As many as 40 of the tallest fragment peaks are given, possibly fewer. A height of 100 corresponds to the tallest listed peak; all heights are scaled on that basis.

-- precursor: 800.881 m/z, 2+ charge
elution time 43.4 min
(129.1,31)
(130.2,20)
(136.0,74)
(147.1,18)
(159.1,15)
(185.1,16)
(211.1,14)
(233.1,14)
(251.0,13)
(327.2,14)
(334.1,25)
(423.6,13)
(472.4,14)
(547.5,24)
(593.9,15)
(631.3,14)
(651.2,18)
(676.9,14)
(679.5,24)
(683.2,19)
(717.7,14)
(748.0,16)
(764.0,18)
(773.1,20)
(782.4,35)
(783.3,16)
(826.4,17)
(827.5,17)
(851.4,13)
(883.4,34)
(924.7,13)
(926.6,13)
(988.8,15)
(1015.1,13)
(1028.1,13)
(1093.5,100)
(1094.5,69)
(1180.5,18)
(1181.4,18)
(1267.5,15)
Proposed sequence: IGYSSPLTMSDQSSK, probability 99%
PTMs: none
Chemical formula: C67H109N17O26S
Stretches of unproven order: I1-Y3, P6-L7, S10-S14
Peak identities: 129.1: y1-H2O, 136.0: Imm-Y, 147.1: y1, 334.1: b3, 547.5: y10++, 651.2: y6, 782.4: y7, 783.3: y7 13C, 883.4: y8, 1093.5: y10, 1094.5: y10 13C, 1180.5: y11, 1267.5: y12

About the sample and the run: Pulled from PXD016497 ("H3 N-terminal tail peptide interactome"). Sample species: Xenopus laevis. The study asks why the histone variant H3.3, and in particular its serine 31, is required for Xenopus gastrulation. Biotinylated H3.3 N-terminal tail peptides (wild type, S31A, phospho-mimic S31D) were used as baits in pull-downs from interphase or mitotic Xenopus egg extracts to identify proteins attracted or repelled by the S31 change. Streptavidin beads carrying biotinylated H3.3 tail peptides incubated with interphase or mitotic egg extracts, washed, on-bead trypsin/LysC digestion, C18 StageTip desalting; RSLCnano nanoLC coupled to an Orbitrap Fusion Tribrid; Sequest HF search (Proteome Discoverer). Sample details: material: egg extract; extract: biotinylated H3.3 N-terminal tail peptide pull-down, streptavidin beads. The proteins were cleaved with trypsin. Peptides were fragmented with HCD. Fragment masses are of low resolution, good to about 0.5 m/z.